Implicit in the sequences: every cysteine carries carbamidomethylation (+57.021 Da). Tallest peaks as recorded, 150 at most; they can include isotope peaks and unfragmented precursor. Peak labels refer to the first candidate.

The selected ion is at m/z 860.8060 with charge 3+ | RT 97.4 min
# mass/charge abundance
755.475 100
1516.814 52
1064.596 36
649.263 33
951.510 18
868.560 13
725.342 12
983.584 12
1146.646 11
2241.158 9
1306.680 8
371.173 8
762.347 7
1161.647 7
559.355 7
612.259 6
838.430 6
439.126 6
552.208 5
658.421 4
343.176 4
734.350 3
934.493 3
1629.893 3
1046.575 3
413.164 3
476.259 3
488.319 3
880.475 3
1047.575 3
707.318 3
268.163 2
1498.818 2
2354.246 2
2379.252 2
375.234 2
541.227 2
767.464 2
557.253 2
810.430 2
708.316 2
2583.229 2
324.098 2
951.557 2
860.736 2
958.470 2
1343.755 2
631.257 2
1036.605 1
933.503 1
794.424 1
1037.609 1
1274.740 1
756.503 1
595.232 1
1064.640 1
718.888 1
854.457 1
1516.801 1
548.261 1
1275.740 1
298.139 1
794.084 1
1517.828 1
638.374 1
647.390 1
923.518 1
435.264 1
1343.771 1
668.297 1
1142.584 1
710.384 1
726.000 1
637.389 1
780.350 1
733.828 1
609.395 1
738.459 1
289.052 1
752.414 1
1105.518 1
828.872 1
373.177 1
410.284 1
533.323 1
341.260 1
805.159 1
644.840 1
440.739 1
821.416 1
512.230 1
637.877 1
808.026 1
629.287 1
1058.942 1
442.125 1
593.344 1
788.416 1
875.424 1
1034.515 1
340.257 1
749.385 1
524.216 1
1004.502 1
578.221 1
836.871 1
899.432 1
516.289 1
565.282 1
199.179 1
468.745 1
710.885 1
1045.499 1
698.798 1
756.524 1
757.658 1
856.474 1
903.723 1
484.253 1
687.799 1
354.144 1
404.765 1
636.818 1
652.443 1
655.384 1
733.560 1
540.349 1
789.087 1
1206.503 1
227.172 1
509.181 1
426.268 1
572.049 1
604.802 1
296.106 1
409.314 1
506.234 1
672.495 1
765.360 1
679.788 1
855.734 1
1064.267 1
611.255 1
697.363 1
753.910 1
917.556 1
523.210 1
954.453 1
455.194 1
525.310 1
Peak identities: 375.234 is y3; 488.319 is y4; 559.355 is y5; 658.421 is y6; 755.475 is y7; 868.560 is y8; 983.584 is y9; 1146.646 is y10; 1306.680 is y11; 710.384 is y12++; 1516.814 is y13; 1629.893 is y14; 2241.158 is y20; 2354.246 is y21; 227.172 is b2; 340.257 is b3; 637.389 is b6; 752.414 is b7; 880.475 is b8; 951.510 is b9; 1064.596 is b10; 1161.647 is b11; 1274.740 is b12; 426.268 is y8-NH3++; 644.840 is y11-H2O++; 933.503 is b9-H2O; 934.493 is b9-NH3; 1046.575 is b10-H2O; 199.179 is a2; 609.395 is a6; 923.518 is a9; 1036.605 is a10; 268.163 is internal PVA; 296.106 is internal CY-CO; 298.139 is internal PAE; 324.098 is internal CY; 371.173 is internal PLC; 413.164 is internal PAED; 439.126 is internal CYD; 541.227 is internal PAEDQ; 552.208 is internal LCYD; 612.259 is internal PAEDQA; 649.263 is internal PLCYD; 762.347 is internal PLCYDI; 710.885 is y12++ isotope; 1037.609 is a10 isotope; 1047.575 is b10-H2O isotope; 1275.740 is b12 isotope; 1517.828 is y13 isotope
Rank 1: LLLPAEDQALPLCYDIPVALSLR - firm, 99%
Monoisotopic mass: 2579.4033 Da
Error: -2.8 ppm
Intensity explained: 78%
Bond coverage: 17 of 22
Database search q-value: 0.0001
From protein: Inter-alpha-trypsin inhibitor heavy chain H3-like (LOC110528433, A0A8C7NZF6)
Precursor neutral mass: 2579.396 Da

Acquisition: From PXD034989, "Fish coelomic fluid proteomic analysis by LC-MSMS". Digestion: trypsin. Mass spectrometer used: timsTOF Pro.